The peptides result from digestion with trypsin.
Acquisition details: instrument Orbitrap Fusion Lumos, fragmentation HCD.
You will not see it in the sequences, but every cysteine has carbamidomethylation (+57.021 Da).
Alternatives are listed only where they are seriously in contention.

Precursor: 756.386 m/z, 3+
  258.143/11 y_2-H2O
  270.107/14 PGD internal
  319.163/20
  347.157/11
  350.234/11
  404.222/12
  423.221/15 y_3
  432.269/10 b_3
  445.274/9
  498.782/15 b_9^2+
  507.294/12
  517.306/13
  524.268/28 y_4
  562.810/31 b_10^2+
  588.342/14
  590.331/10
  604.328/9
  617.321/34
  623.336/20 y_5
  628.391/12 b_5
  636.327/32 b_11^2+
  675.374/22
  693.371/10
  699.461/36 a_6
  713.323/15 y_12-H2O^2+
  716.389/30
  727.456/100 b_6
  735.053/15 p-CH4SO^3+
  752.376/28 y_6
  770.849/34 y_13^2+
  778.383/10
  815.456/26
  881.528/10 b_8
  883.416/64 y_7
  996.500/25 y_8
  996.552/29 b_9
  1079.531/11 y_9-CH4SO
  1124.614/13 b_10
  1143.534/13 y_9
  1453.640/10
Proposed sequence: FKRPVVPGDQM(+15.99)IMEVTFEK
ID confidence: 0.99
Other contenders: nothing close
Modifications: oxidation on M11 | Bonds covered: 12 of 18 | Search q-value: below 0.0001 | Precursor neutral mass: 2266.136 Da